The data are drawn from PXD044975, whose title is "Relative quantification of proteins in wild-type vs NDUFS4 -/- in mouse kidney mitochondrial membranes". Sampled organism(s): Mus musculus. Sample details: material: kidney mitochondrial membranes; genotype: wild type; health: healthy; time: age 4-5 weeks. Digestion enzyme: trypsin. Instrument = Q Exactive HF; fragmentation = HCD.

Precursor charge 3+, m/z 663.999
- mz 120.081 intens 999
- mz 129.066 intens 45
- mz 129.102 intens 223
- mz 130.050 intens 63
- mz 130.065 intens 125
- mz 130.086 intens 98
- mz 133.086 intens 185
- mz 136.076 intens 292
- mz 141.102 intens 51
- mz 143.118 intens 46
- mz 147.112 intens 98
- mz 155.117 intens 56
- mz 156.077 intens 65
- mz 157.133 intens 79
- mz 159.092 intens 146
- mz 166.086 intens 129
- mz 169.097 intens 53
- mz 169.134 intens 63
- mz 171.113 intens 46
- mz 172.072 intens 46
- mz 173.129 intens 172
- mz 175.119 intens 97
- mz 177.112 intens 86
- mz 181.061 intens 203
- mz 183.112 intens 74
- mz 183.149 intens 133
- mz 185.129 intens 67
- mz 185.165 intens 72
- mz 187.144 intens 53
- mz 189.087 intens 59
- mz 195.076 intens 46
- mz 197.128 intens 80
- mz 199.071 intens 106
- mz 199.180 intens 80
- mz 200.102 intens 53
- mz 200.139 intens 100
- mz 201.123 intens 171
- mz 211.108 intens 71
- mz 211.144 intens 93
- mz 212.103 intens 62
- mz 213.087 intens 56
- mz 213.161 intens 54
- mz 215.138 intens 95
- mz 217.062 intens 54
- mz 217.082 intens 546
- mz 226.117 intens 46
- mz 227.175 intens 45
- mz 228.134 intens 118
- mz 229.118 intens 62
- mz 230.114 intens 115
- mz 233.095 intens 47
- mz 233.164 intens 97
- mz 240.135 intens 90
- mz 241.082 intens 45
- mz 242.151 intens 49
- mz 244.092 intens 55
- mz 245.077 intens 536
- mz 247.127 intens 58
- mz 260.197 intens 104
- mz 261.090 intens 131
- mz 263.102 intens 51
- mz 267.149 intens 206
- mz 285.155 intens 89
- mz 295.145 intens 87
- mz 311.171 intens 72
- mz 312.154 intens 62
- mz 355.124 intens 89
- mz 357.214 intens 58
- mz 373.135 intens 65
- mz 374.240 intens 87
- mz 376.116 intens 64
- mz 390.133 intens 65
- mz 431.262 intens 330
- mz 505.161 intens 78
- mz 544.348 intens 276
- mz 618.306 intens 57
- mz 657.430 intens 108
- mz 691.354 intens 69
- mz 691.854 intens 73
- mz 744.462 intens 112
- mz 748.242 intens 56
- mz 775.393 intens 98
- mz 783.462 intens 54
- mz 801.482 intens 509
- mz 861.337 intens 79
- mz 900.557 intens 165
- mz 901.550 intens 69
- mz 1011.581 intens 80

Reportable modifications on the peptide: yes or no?
No reportable modification.

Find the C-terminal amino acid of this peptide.
It is lysine (K).

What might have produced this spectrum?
{"DEMEENLTQVGSILGNLK": 0.99}

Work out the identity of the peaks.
[(217.082, "a2"), (245.077, "b2"), (801.482, "y8"), (431.262, "y4"), (544.348, "y5"), (129.102, "y1-18"), (900.557, "y9"), (744.462, "y7"), (657.430, "y6"), (260.197, "y2"), (130.086, "y1-17"), (147.112, "y1"), (285.155, "int. QVG"), (355.124, "int. EEN-18"), (374.240, "y3"), (1011.581, "y10-17"), (861.337, "b7"), (505.161, "b4"), (390.133, "int. EME"), (373.135, "int. EEN"), (376.116, "b3"), (357.214, "y3-17"), (748.242, "b6"), (783.462, "y8-18")]